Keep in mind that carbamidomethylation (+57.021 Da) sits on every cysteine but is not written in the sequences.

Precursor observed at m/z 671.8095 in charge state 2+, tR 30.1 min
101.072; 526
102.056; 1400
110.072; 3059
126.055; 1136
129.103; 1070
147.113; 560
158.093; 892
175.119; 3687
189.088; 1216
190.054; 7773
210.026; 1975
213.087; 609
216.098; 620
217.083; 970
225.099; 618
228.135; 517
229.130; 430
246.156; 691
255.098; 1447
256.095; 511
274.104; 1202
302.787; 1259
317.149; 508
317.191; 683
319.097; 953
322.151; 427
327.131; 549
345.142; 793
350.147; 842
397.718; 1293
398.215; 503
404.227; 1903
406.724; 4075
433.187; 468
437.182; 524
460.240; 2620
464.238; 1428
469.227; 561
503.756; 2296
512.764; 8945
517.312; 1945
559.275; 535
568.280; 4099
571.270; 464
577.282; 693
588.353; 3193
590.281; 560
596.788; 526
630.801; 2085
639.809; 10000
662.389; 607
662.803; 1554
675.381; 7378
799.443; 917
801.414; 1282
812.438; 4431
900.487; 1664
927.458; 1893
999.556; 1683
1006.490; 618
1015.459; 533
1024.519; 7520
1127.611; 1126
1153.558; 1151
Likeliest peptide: (ac)-M(ox)EPDHSALSAAR
Chance of being right: 99%
Other possibilities: none
Modifications: acetylation on the N-terminus and oxidation on M1; Calculated mass: 1341.5983 Da; Precursor mass error: +4.6 ppm; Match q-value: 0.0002; Observed mass: 1341.604 Da
Labelled peaks:
101.072; 526 <?>
102.056; 1400 <imm. E>
110.072; 3059 <imm. H>
126.055; 1136 <?>
129.103; 1070 <?>
147.113; 560 <?>
158.093; 892 <y1-NH3>
175.119; 3687 <y1>
189.088; 1216 <?>
190.054; 7773 <b1>
210.026; 1975 <?>
213.087; 609 <internal-PD>
216.098; 620 <?>
217.083; 970 <?>
225.099; 618 <internal-HS>
228.135; 517 <?>
229.130; 430 <y2-NH3>
246.156; 691 <y2>
255.098; 1447 <b2-CH4SO>
256.095; 511 <?>
274.104; 1202 <?>
302.787; 1259 <?>
317.149; 508 <?>
317.191; 683 <y3>
319.097; 953 <b2>
322.151; 427 <?>
327.131; 549 <?>
345.142; 793 <?>
350.147; 842 <internal-PDH>
397.718; 1293 <y8-H2O++>
398.215; 503 <y8-NH3++>
404.227; 1903 <y4>
406.724; 4075 <y8++>
433.187; 468 <?>
437.182; 524 <internal-PDHS>
460.240; 2620 <?>
464.238; 1428 <y9++>
469.227; 561 <?>
503.756; 2296 <y10-H2O++>
512.764; 8945 <y10++>
517.312; 1945 <y5>
559.275; 535 <?>
568.280; 4099 <y11-H2O++>
571.270; 464 <?>
577.282; 693 <y11++>
588.353; 3193 <y6>
590.281; 560 <?>
596.788; 526 <?>
630.801; 2085 <?>
639.809; 10000 <parent-CH4SO++>
662.389; 607 <?>
662.803; 1554 <parent-H2O++>
675.381; 7378 <y7>
799.443; 917 <?>
801.414; 1282 <?>
812.438; 4431 <y8>
900.487; 1664 <?>
927.458; 1893 <y9>
999.556; 1683 <?>
1006.490; 618 <?>
1015.459; 533 <?>
1024.519; 7520 <y10>
1127.611; 1126 <?>
1153.558; 1151 <y11>

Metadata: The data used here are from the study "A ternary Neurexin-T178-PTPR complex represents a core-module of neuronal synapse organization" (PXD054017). Species in the dataset: Mus musculus and Rattus norvegicus. Enzyme: trypsin. The technique used to fragment the peptides was HCD.